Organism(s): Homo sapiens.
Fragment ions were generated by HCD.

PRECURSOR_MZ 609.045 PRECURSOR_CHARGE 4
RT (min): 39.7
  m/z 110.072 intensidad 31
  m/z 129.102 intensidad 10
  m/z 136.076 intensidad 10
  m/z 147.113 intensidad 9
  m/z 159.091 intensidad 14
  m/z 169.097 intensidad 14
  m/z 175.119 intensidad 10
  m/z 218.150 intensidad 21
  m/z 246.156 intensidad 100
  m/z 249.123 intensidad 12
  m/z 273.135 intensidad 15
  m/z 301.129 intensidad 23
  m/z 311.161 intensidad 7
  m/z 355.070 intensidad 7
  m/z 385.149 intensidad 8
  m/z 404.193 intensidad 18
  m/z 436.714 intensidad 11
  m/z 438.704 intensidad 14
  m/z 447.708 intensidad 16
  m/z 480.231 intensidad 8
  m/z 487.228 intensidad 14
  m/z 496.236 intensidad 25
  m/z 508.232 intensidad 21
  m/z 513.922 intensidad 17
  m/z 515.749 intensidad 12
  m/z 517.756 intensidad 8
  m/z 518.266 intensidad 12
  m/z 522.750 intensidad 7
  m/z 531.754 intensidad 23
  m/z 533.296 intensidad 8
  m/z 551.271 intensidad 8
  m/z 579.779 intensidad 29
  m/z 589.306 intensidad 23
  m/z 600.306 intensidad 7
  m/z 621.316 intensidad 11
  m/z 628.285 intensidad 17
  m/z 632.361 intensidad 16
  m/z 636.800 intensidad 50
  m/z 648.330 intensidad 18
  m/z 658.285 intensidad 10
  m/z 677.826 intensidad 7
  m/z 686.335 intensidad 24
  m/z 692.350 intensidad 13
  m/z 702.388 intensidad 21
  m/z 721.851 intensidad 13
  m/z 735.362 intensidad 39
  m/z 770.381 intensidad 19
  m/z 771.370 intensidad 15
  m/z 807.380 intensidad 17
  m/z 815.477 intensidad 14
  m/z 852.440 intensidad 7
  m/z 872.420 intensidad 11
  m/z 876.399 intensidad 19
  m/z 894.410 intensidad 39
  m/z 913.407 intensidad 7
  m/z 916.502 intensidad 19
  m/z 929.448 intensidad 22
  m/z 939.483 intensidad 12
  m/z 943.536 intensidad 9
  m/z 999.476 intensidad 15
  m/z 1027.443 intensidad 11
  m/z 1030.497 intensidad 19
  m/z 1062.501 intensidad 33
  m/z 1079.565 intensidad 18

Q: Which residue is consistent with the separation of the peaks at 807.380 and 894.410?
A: Spacing 87.030 -> serine (S), residue mass 87.032.

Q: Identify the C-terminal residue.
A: R, that is, arginine.

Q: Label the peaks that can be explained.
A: y1+ = 175.119 | y2+ = 246.156 | y6+ = 648.330 | y7+ = 735.362 | y8+ = 872.420 | y8++ = 436.714 | y9+ = 929.448 | y10+ = 1030.497 | y10++ = 515.749 | y11++ = 551.271 | y12++ = 579.779 | y13++ = 636.800 | y14++ = 686.335 | y15++ = 721.851 | y16++ = 770.381 | y16+++ = 513.922 | b4+ = 508.232 | b5+ = 621.316 | b5++ = 311.161 | b6+ = 692.350 | b7+ = 807.380 | b7++ = 404.193 | b8+ = 894.410 | b8++ = 447.708 | b9++ = 496.236 | b10+ = 1062.501 | b10++ = 531.754 | y13-NH3++ = 628.285 | y14-NH3++ = 677.826 | b8-H2O+ = 876.399 | b8-H2O++ = 438.704 | b9-H2O++ = 487.228 | b10-H2O++ = 522.750 | internal PA = 169.097 | imm. H = 110.072 | imm. W = 159.091

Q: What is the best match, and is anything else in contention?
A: PSWHLADSPAVNGATGHSSSLDAR
ID confidence: confident

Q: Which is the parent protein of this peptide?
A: Bcl-2-like protein 1 (BCL2L1, Q07817), residues 55 to 78.

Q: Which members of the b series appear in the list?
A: b4, b5, b6, b7, b8, b9 and b10.

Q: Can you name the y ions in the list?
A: y1, y2, y6, y7, y8, y9, y10, y11, y12, y13, y14, y15 and y16.